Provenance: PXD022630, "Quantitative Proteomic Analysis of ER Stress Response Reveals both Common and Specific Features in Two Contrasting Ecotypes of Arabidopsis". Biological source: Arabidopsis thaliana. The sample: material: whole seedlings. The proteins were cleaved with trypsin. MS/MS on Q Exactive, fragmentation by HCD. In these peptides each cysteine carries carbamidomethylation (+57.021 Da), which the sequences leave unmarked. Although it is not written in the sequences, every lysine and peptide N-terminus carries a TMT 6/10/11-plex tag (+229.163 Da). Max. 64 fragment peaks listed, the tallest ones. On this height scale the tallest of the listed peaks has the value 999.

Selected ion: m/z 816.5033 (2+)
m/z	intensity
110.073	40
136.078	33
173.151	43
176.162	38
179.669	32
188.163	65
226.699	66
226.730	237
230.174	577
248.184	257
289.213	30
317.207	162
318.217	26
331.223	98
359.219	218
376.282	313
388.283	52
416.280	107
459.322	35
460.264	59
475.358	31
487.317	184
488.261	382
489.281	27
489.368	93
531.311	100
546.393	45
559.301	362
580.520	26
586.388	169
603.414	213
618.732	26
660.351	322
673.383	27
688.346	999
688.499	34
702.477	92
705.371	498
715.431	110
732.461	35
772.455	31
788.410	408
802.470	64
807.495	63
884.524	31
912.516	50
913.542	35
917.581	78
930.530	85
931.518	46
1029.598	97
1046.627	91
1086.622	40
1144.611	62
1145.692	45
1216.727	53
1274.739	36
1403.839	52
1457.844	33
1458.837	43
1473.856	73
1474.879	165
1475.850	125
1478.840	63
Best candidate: SVAVESQVGGIK (0.99)
Mods: only the fixed ones; Formula: C66[13C]8H128N16[15N]2O22; Error: +16.0 ppm; Backbone bonds with an ion: 11 of 11; Precursor neutral mass: 1630.992 Da
What each peak is:
110.073	40	n/a
136.078	33	n/a
173.151	43	n/a
176.162	38	n/a
179.669	32	n/a
188.163	65	n/a
226.699	66	n/a
226.730	237	n/a
230.174	577	tag ion
248.184	257	n/a
289.213	30	a1
317.207	162	b1
318.217	26	n/a
331.223	98	n/a
359.219	218	n/a
376.282	313	y1
388.283	52	a2
416.280	107	b2
459.322	35	a3
460.264	59	n/a
475.358	31	n/a
487.317	184	b3
488.261	382	n/a
489.281	27	n/a
489.368	93	y2
531.311	100	n/a
546.393	45	y3
559.301	362	n/a
580.520	26	n/a
586.388	169	b4
603.414	213	y4
618.732	26	n/a
660.351	322	n/a
673.383	27	n/a
688.346	999	n/a
688.499	34	n/a
702.477	92	y5
705.371	498	n/a
715.431	110	b5
732.461	35	n/a
772.455	31	n/a
788.410	408	n/a
802.470	64	b6
807.495	63	precursor-H2O^2
884.524	31	n/a
912.516	50	b7-H2O
913.542	35	n/a
917.581	78	y7
930.530	85	b7
931.518	46	b7 isotope
1029.598	97	b8
1046.627	91	y8
1086.622	40	b9
1144.611	62	n/a
1145.692	45	y9
1216.727	53	y10
1274.739	36	n/a
1403.839	52	n/a
1457.844	33	n/a
1458.837	43	n/a
1473.856	73	n/a
1474.879	165	n/a
1475.850	125	n/a
1478.840	63	n/a
Likely interfering peptide: ENSLVEQDLK (2+, m/z 816.98): 673.383 (b4), 732.461 (y4), 772.455 (b5), 1274.739 (y9)